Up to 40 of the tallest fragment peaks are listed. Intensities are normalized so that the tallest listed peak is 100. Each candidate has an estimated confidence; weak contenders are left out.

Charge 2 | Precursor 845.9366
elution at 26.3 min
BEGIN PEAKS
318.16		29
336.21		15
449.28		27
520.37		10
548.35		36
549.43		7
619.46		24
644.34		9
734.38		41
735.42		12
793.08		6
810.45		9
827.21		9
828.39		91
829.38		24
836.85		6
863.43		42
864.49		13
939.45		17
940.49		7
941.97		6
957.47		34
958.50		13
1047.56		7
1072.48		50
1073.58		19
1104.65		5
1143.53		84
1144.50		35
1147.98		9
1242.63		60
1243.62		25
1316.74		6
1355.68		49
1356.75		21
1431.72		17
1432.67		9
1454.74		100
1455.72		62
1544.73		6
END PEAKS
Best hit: HVVIVADEPSGPDDLK
P(correct): 99%
Modifications: none | Monoisotopic mass: 1689.8574 Da | Precursor error: +0.8 ppm | Bonds covered: 12 of 15 | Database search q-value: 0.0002 | Measured neutral mass: 1689.859 Da
Assigned peaks: 318.16 [b3-H2O+] | 336.21 [b3+] | 449.28 [b4+] | 520.37 [a5+] | 548.35 [b5+] | 549.43 [b5+ iso1] | 619.46 [b6+] | 644.34 [y6+] | 734.38 [b7+] | 735.42 [b7+ iso1] | 810.45 [y8-H2O+] | 828.39 [y8+] | 829.38 [y8+ iso1] | 836.85 [prec-H2O++] | 863.43 [b8+] | 864.49 [b8+ iso1] | 939.45 [y9-H2O+] | 957.47 [y9+] | 958.50 [y9+ iso1] | 1047.56 [b10+] | 1072.48 [y10+] | 1073.58 [y10+ iso1] | 1104.65 [b11+] | 1143.53 [y11+] | 1144.50 [y11+ iso1] | 1242.63 [y12+] | 1243.62 [y12+ iso1] | 1316.74 [b13+] | 1355.68 [y13+] | 1356.75 [y13+ iso1] | 1431.72 [b14+] | 1432.67 [b14+ iso1] | 1454.74 [y14+] | 1455.72 [y14+ iso1] | 1544.73 [b15+]

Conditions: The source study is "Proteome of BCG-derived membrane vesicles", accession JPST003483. The sample originates from Mycobacterium tuberculosis variant bovis BCG. Conditions of this sample: strain: BCG; material: membrane vesicles; extract: SDS-PAGE in-gel tryptic digest. Enzymatic digestion was performed using trypsin. Analysis was carried out on LTQ Orbitrap Velos Pro. Expect fragment mass errors of up to 0.5 m/z.